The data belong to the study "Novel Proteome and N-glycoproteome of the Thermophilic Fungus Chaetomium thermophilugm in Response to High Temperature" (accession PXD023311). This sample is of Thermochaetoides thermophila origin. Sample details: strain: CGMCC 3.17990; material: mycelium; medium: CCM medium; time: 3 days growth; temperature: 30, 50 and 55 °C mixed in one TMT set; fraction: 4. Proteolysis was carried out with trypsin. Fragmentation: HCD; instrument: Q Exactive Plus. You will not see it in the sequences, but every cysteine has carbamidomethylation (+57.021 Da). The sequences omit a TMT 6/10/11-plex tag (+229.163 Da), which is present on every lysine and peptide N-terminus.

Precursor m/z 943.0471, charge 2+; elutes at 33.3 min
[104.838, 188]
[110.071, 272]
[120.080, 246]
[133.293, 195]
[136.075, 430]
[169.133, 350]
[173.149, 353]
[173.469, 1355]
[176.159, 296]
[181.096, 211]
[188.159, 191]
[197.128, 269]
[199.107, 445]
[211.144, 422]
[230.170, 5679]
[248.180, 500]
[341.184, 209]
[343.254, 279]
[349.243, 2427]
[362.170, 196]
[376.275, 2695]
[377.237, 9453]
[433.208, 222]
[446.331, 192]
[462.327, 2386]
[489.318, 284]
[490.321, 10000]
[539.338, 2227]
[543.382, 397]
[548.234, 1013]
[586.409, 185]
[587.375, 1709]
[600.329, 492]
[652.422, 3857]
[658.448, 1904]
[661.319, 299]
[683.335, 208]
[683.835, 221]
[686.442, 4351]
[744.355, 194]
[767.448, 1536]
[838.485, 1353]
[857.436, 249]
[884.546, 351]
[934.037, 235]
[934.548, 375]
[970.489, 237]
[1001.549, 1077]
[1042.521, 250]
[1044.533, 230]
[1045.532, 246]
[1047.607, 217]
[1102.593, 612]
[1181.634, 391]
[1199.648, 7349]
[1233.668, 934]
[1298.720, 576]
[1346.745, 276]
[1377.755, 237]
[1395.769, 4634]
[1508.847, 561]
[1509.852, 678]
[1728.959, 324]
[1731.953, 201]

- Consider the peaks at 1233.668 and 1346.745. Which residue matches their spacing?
  The separation is 113.077, consistent with leucine or isoleucine (L/I) at residue mass 113.084.

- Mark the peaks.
  376.275: y1 +K; 539.338: y2 +Y; 652.422: y3 +L; 767.448: y4 +D; 838.485: y5 +A; 1001.549: y6 +Y; 1102.593: y7 +T; 1199.648: y8 +P; 600.329: y8^2; 1298.720: y9 +V; 1395.769: y10 +P; 1508.847: y11 +L; 377.237: b1 +F; 490.321: b2 +L; 587.375: b3 +P; 686.442: b4 +V; 884.546: b6 +PT; 1047.607: b7 +Y; 1233.668: b9 +AD; 1346.745: b10 +L; 1181.634: y8-H2O; 1377.755: y10-H2O; 349.243: a1; 462.327: a2; 658.448: a4; 934.037: parent-H2O^2; 169.133: PV-CO internal; 181.096: PT-H2O internal; 197.128: PV internal; 199.107: PT internal; 211.144: LP internal; 362.170: PTY internal; 433.208: PTYA internal; 548.234: PTYAD internal; 661.319: PTYADL internal; 120.080: imm. F; 136.075: imm. Y; 230.170: intact tag; 1509.852: y11 iso1

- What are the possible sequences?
  FLPVPTYADLYK (99%)

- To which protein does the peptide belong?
  Altered inheritance of mitochondria protein 41 (AIM41, G0S860, Chaetomium thermophilum), residues 253 to 264.